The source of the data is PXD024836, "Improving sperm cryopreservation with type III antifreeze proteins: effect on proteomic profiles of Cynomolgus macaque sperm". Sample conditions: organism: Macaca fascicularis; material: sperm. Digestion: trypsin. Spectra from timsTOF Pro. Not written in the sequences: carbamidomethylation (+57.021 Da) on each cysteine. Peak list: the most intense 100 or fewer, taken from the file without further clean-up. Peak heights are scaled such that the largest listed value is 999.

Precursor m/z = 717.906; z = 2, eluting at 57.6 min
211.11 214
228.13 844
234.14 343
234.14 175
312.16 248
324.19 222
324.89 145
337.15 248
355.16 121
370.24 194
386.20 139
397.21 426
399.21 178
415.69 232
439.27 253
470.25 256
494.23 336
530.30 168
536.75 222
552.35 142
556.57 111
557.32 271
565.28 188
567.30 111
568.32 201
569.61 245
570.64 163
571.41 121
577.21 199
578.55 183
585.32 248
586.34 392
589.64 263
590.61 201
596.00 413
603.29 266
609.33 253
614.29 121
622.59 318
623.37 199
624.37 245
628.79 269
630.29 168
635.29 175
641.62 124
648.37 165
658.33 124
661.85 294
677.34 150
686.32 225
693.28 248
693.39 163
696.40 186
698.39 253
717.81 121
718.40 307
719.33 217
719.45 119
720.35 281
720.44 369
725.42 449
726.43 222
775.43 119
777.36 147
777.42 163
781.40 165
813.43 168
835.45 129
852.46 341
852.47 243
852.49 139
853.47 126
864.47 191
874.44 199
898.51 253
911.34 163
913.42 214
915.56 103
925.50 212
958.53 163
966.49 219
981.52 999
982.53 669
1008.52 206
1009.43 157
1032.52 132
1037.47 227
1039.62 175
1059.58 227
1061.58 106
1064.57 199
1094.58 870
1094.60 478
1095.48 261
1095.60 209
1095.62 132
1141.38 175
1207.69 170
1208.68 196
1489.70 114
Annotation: 211.11 -> b2-NH3, 228.13 -> b2, 234.14 -> y2, 324.19 -> b3-NH3, 397.21 -> y3, 623.37 -> y5, 693.39 -> b6-H2O, 835.45 -> y7-NH3, 852.47 -> y7, 981.52 -> y8, 982.53 -> y8 iso1, 1094.60 -> y9, 1095.60 -> y9 iso1, 1207.69 -> y10
ID: INILEQTLIYSK
Confidence in the match: very strong, 99%
Chemical formula: C66H111N15O20
Explained intensity: 22%
Bond coverage: 7 of 11
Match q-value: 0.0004